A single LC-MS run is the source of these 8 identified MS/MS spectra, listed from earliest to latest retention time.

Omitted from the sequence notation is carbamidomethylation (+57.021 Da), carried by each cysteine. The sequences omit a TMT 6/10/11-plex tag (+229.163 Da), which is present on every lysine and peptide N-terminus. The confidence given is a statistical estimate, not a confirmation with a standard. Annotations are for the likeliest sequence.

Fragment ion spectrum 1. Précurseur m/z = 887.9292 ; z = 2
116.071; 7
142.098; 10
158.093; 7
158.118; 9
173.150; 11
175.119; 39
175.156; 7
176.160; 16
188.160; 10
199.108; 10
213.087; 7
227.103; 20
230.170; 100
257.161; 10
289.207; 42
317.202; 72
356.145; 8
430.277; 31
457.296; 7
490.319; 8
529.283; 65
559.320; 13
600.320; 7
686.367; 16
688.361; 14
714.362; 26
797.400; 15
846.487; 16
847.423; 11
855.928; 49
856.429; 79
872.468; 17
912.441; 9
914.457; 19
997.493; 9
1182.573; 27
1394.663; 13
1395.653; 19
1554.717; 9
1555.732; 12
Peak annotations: 158.093 -> y1-NH3, 175.119 -> y1, 230.170 -> intact tag, 257.161 -> y2-NH3, 289.207 -> a1, 317.202 -> b1, 356.145 -> PEE internal, 430.277 -> y4, 529.283 -> b3, 559.320 -> y5, 600.320 -> b4, 686.367 -> a5, 688.361 -> y6, 714.362 -> b5, 797.400 -> b6-CH4SO, 855.928 -> precursor-CH4SO(2+), 856.429 -> precursor-CH4SO(2+)+i, 914.457 -> y8, 997.493 -> y9-CH4SO, 1182.573 -> y11-CH4SO, 1394.663 -> y13-CH4SO
Peptide matches:
#1 SPDANM(ox)PEEEGVVR: 99%
PTMs: oxidation on M6 | Cleavages seen: 9 of 13 | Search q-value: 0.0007 | Neutral mass: 1773.844 Da

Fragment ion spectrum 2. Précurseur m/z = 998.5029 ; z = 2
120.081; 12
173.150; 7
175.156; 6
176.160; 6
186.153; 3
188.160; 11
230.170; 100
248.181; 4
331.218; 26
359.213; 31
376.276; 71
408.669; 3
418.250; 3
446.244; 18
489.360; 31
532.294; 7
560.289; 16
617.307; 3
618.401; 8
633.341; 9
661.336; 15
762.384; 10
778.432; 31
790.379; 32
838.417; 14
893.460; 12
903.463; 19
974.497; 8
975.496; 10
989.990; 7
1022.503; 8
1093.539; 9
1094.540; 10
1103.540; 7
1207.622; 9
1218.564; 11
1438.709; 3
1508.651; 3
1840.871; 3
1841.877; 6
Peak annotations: 230.170 -> intact tag, 331.218 -> a1, 359.213 -> b1, 376.276 -> y1, 418.250 -> a2, 446.244 -> b2, 489.360 -> y2, 532.294 -> a3, 560.289 -> b3, 618.401 -> y3, 633.341 -> a4, 661.336 -> b4, 762.384 -> a5, 778.432 -> y4, 790.379 -> b5, 893.460 -> y5, 903.463 -> b6, 974.497 -> b7, 975.496 -> b7+i, 989.990 -> precursor-NH3(2+), 1022.503 -> y6, 1093.539 -> y7, 1094.540 -> y7+i, 1103.540 -> b8, 1218.564 -> b9
Peptide matches:
#1 ESNTELAEDCEIK: 99%
PTMs: only the fixed ones | Cleavages seen: 12 of 12 | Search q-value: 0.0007 | Neutral mass: 1994.991 Da

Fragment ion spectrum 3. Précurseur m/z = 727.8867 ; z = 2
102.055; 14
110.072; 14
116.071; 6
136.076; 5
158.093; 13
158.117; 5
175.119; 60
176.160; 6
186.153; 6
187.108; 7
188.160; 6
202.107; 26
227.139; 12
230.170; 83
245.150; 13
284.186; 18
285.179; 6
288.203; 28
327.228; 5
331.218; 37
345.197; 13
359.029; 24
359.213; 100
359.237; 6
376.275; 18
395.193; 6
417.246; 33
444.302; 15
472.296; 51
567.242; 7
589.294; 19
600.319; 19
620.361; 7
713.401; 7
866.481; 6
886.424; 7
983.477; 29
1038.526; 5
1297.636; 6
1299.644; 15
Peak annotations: 102.055 -> immonium E, 158.093 -> y1-NH3, 175.119 -> y1, 230.170 -> intact tag, 288.203 -> y2, 331.218 -> a1, 359.213 -> b1, 395.193 -> y7(2+), 417.246 -> y3, 444.302 -> a2, 472.296 -> b2, 567.242 -> PPAEGD internal, 589.294 -> y5, 866.481 -> b6, 886.424 -> y8, 983.477 -> y9, 1038.526 -> b8
Peptide matches:
#1 ELPPAEGDELR: 99%
PTMs: only the fixed ones | Cleavages seen: 8 of 10 | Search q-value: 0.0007 | Neutral mass: 1453.759 Da

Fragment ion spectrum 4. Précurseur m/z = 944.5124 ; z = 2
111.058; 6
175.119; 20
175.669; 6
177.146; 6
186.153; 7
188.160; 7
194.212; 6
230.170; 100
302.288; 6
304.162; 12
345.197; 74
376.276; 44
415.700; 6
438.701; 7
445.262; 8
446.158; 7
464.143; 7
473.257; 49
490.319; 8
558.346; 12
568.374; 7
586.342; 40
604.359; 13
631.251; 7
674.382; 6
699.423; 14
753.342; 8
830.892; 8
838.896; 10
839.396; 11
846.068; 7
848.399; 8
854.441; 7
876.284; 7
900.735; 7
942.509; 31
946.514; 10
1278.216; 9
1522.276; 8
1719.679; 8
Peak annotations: 230.170 -> intact tag, 345.197 -> b1, 376.276 -> y1, 445.262 -> a2, 473.257 -> b2, 490.319 -> y2, 558.346 -> a3, 586.342 -> b3, 604.359 -> y3, 699.423 -> b4, 942.509 -> b6, 946.514 -> y7
Peptide matches:
#1 DQLIQDAAAENNK: 99%
PTMs: only the fixed ones | Cleavages seen: 8 of 12 | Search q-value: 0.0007 | Neutral mass: 1887.010 Da

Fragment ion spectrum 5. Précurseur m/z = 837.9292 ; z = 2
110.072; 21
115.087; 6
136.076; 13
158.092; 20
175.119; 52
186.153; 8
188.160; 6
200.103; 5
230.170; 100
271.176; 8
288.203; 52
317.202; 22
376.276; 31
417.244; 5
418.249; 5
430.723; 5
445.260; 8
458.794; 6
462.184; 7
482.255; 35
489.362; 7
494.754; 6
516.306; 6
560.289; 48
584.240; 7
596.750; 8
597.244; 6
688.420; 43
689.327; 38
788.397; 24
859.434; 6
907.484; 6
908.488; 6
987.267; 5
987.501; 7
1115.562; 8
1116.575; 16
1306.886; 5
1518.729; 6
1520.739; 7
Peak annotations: 158.092 -> y1-NH3, 175.119 -> y1, 200.103 -> AQ internal, 230.170 -> intact tag, 271.176 -> y2-NH3, 288.203 -> y2, 317.202 -> b1, 417.244 -> y3, 445.260 -> b2, 560.289 -> b3, 689.327 -> b4, 788.397 -> b5, 859.434 -> b6, 987.501 -> b7, 1115.562 -> y10
Peptide matches:
#1 SQDEVAQAAEELR: 99%
PTMs: only the fixed ones | Cleavages seen: 10 of 12 | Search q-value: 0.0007 | Neutral mass: 1673.844 Da

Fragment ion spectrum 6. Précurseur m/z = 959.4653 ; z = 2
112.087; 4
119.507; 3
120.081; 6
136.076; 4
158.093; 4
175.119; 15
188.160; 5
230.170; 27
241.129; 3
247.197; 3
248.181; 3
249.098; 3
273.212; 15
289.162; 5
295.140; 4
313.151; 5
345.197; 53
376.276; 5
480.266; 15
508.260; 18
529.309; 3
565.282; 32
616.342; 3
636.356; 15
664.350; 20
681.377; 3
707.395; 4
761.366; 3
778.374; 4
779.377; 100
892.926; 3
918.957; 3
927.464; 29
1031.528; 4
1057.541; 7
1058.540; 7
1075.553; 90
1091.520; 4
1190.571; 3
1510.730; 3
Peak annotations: 112.087 -> immonium R-NH3, 120.081 -> immonium F, 136.076 -> immonium Y, 158.093 -> y1-NH3, 175.119 -> y1, 230.170 -> intact tag, 295.140 -> PSQ-H2O internal, 313.151 -> PSQ internal, 345.197 -> b1, 480.266 -> a2, 508.260 -> b2, 529.309 -> y5-CH4SO, 565.282 -> b3, 616.342 -> y6-CH4SO, 636.356 -> a4, 664.350 -> b4, 761.366 -> b5-H2O, 779.377 -> b5, 927.464 -> precursor-CH4SO(2+), 1075.553 -> y10-CH4SO, 1091.520 -> b8
Peptide matches:
#1 DYGVDPSQFSGTLM(ox)R: 99%
PTMs: oxidation on M14 | Cleavages seen: 7 of 14 | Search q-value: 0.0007 | Neutral mass: 1916.916 Da

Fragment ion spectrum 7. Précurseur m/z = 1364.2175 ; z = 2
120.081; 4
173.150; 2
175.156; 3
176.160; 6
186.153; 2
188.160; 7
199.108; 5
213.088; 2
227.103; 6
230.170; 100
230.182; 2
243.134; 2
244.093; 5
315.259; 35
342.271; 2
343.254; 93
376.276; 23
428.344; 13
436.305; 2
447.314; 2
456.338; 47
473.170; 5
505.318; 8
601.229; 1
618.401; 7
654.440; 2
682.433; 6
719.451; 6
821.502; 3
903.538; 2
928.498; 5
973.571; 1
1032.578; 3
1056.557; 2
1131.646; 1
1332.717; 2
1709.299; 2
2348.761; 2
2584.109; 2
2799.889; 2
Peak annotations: 120.081 -> immonium F, 199.108 -> PE-CO internal, 227.103 -> PE internal, 230.170 -> intact tag, 243.134 -> LE internal, 244.093 -> DQ internal, 315.259 -> a1, 343.254 -> b1, 376.276 -> y1, 428.344 -> a2, 456.338 -> b2, 473.170 -> PEMD internal, 505.318 -> y2, 601.229 -> PEMDQ internal, 618.401 -> y3, 654.440 -> a4, 682.433 -> b4, 719.451 -> y4, 903.538 -> y6-CH4SO, 928.498 -> b6, 1032.578 -> y7-CH4SO, 1056.557 -> b7, 1131.646 -> y8-CH4SO
Peptide matches:
#1 LIPEMDQVFTEVEM(ox)TTLEK: 99%
PTMs: oxidation on M14 | Cleavages seen: 9 of 18 | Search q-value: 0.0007 | Neutral mass: 2726.420 Da

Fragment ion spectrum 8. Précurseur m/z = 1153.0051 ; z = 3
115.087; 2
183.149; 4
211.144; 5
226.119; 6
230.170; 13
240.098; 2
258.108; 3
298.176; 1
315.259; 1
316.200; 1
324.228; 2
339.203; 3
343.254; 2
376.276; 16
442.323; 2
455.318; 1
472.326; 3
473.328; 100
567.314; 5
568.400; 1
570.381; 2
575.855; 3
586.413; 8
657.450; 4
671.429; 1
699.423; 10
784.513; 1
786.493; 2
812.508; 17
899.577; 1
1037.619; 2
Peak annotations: 183.149 -> IP-CO internal, 211.144 -> IP internal, 226.119 -> PQ internal, 230.170 -> intact tag, 240.098 -> QE-H2O internal, 258.108 -> QE internal, 298.176 -> SPL internal, 315.259 -> a1, 324.228 -> PLI internal, 339.203 -> IPQ internal, 343.254 -> b1, 376.276 -> y1, 442.323 -> b2, 455.318 -> y2-H2O, 473.328 -> y2, 567.314 -> PQLLD internal, 568.400 -> y3-H2O, 570.381 -> b3, 586.413 -> y3, 657.450 -> y4, 671.429 -> a4, 699.423 -> b4, 784.513 -> a5, 786.493 -> y5, 812.508 -> b5, 899.577 -> y6, 1037.619 -> b7
Peptide matches:
#1 IVQEIPQLLDAAASPLIAEQEVLEALPK: 90%
PTMs: only the fixed ones | Cleavages seen: 12 of 27 | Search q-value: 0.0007 | Neutral mass: 3455.993 Da

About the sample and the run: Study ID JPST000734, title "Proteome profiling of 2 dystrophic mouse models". The sample originates from Mus musculus. Conditions of this sample: strain: C57BL/6 background; material: tibialis anterior muscle; health: mixed: healthy and Duchenne muscular dystrophy models; time: 80 weeks of age; multiplexed genotypes: wild type, mdx, mdx52 (3 mice each); fraction: IEF fraction 14. Protein cleavage by trypsin. MS instrument: Q Exactive | fragmentation: HCD.